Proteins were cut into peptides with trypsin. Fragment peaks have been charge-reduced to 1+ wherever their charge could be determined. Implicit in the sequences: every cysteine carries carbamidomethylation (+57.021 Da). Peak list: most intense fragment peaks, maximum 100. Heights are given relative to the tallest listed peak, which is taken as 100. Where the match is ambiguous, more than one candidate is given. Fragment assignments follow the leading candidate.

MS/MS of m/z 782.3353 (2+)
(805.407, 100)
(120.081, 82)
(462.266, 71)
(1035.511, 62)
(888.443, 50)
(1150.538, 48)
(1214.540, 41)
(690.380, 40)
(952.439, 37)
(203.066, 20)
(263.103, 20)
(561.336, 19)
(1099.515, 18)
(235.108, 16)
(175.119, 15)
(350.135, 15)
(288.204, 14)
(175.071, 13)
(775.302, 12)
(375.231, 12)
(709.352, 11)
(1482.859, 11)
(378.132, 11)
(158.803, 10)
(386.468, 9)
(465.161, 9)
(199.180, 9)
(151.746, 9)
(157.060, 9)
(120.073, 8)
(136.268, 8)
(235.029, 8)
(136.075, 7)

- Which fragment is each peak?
  120.081 [immonium F], 175.071 [a2], 175.119 [y1], 203.066 [b2], 235.108 [internal DF-CO], 263.103 [internal DF], 288.204 [y2], 350.135 [b3], 375.231 [y3], 378.132 [internal DFD], 462.266 [y4], 465.161 [b4], 561.336 [y5], 690.380 [y6], 805.407 [y7], 888.443 [y8-CH4SO], 952.439 [y8], 1035.511 [y9-CH4SO], 1099.515 [y9], 1150.538 [y10-CH4SO], 1214.540 [y10]

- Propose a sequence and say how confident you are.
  {"SDFDFM(ox)DEVSSLR": "high, 99%"}

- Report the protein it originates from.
  PAXIP1-associated glutamate-rich protein 1A (LOC118262884, A0A2H1V2R8, Spodoptera frugiperda), residues 86 to 98; the same sequence is also encoded elsewhere (other genes: 1).

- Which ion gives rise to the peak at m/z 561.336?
  m/z 561.336 = y5; the last 5 residues (VSSLR), charge 1+.

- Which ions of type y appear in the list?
  y1, y2, y3, y4, y5, y6, y7, y8, y9 and y10.

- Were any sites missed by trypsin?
  None.